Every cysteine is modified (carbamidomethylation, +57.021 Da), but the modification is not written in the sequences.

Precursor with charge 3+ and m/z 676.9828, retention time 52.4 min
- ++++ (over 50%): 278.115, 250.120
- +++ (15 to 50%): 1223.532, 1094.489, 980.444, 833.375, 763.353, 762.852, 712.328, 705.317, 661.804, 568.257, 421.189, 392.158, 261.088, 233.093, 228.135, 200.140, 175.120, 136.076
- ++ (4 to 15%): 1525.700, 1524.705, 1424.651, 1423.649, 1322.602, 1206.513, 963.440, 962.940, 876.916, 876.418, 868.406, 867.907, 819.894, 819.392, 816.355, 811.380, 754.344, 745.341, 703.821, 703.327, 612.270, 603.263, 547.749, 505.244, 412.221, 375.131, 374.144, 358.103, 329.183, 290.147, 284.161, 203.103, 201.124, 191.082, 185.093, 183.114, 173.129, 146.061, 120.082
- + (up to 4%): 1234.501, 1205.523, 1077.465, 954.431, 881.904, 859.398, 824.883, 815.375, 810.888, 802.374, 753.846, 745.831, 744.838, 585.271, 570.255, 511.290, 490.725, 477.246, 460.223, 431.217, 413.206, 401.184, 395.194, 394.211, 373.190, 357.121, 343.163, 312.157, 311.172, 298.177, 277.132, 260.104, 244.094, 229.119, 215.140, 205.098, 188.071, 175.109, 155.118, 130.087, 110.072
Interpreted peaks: 175.120: y1 +R; 290.147: y2 +D; 421.189: y3 +M; 568.257: y4 +F; 705.317: y5 +H; 833.375: y6 +Q; 980.444: y7 +F; 490.725: y7(2+); 1094.489: y8 +N; 547.749: y8(2+); 1223.532: y9 +E; 612.270: y9(2+); 1322.602: y10 +V; 661.804: y10(2+); 1423.649: y11 +T; 712.328: y11(2+); 1524.705: y12 +T; 762.852: y12(2+); 819.392: y13(2+) +I; 876.418: y14(2+) +N; 278.115: b2 +NY; 392.158: b3 +N; 505.244: b4 +I; 816.355: y6-NH3; 1077.465: y8-NH3; 1205.523: y9-H2O; 1206.513: y9-NH3; 603.263: y9-H2O(2+); 703.327: y11-H2O(2+); 703.821: y11-NH3(2+); 753.846: y12-H2O(2+); 754.344: y12-NH3(2+); 810.888: y13-NH3(2+); 867.907: y14-NH3(2+); 260.104: b2-H2O; 261.088: b2-NH3; 374.144: b3-H2O; 375.131: b3-NH3; 250.120: a2; 477.246: a4; 173.129: internal TV-CO; 175.109: internal TT-CO; 183.114: internal TV-H2O; 185.093: internal TT-H2O; 200.140: internal NI-CO; 201.124: internal TV; 203.103: internal TT; 215.140: internal IT; 228.135: internal NI; 229.119: internal VE; 244.094: internal EN; 311.172: internal NIT-H2O; 329.183: internal NIT; 343.163: internal VEN; 431.217: internal TTVE; 110.072: immonium H; 120.082: immonium F; 136.076: immonium Y; 763.353: y12(2+) 13C; 819.894: y13(2+) 13C; 868.406: y14-NH3(2+) 13C; 876.916: y14(2+) 13C; 1424.651: y11 13C; 1525.700: y12 13C
Best hit: NYNITTVENFQHFMDR 0.99
Chemical formula: C89H129N25O28S; Calculated monoisotopic mass: 2027.9160 Da; Matched intensity: 85%; Protein's organism: Homo sapiens; Measured neutral mass: 2027.927 Da; Stretches of unproven order: N1-Y2

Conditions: The sample derives from Homo sapiens. Which fragmentation method? HCD.